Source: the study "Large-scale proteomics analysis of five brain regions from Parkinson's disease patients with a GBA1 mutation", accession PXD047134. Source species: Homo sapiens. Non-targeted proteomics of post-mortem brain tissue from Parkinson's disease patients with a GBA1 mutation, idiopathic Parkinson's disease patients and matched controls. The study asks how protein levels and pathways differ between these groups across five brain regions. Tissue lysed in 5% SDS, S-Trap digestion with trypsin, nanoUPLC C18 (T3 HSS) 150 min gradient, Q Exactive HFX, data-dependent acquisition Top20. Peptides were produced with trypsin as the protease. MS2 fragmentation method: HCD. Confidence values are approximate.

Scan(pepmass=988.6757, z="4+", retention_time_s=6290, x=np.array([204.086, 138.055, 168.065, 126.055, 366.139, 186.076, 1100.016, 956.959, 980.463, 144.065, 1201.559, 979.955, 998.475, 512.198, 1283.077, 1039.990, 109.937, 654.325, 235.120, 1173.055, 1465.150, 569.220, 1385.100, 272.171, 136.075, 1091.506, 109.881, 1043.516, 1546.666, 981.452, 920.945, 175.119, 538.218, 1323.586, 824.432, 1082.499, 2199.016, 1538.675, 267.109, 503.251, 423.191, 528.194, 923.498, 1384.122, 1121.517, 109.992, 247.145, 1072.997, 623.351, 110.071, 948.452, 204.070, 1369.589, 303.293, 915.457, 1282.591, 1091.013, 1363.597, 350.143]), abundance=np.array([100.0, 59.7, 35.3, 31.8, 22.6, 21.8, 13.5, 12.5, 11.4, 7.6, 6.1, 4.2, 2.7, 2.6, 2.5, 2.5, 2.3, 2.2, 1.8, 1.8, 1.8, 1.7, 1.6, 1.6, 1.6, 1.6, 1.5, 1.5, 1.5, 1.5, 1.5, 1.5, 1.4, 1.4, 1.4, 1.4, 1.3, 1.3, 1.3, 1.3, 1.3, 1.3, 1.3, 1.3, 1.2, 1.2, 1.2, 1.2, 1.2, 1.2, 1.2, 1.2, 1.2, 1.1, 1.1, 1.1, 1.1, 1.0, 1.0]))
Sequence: HENTSSSPIQYEFSLTR plus an N-glycan near 1956 Da; its composition is open (prob. 90%)
Observed mass: 3950.674 Da
What each peak is: 110.071 imm(H); 136.075 imm(Y); 138.055 HexNAc fragment; 144.065 HexNAc fragment; 168.065 HexNAc-2H2O; 175.119 y1; 186.076 HexNAc-H2O; 204.086 HexNAc; 267.109 b2; 366.139 HexHexNAc; 512.198 HexHexNAcFuc; 528.194 Hex2HexNAc; 623.351 y5; 915.457 y7; 920.945 y16-H2O++; 998.475 Y0++; 1043.516 y8; 1100.016 Y1++; 1201.559 Y2++; 1282.591 Y3++; 1363.597 Y4++; 2199.016 Y1